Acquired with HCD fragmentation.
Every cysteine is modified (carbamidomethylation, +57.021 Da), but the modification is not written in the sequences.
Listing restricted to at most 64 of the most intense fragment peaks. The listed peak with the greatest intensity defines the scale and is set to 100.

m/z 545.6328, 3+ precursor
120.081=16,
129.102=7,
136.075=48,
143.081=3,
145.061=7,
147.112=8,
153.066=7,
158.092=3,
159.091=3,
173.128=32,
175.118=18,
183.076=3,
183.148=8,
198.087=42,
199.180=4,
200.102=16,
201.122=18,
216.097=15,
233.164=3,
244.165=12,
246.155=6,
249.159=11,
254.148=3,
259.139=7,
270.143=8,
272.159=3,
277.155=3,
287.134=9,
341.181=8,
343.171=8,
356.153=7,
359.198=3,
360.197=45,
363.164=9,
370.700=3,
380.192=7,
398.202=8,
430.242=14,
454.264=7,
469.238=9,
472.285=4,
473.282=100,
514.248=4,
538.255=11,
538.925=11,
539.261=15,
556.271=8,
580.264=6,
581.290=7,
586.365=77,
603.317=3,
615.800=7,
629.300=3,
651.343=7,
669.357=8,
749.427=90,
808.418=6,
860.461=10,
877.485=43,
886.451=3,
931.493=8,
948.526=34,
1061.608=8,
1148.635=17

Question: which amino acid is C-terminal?
Residue: arginine (R).

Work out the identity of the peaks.
y1: 175.118
y2: 246.155
y3: 360.197
y4: 473.282
y5: 586.365
y6: 749.427
y7: 877.485
y8: 948.526
y9: 1061.608
y10: 1148.635
b2: 145.061
b3: 216.097
b4: 287.134
b10: 886.451
y1-NH3: 158.092
y3-NH3: 343.171
y7-NH3: 860.461
y8-NH3: 931.493
b3-H2O: 198.087
b5-H2O: 356.153
b6-H2O: 469.238
b7-H2O: 556.271
b8-H2O: 669.357
a4: 259.139
int. AA: 143.081
int. SI-CO: 173.128
int. AQ: 200.102
int. SI: 201.122
int. YL-CO: 249.159
int. ASI-H2O: 254.148
int. ASI: 272.159
int. YL: 277.155
int. AQY: 363.164
Imm-Y: 136.075

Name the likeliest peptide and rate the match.
GSAASISLAQYLINAR
Assignment confidence: 99%
Other candidates: none found

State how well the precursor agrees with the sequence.
Theoretical m/z 545.6335; mass error -1.3 ppm.

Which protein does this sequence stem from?
Poly(rC)-binding protein 1 (PCBP1, Q15365), residues 331 to 346.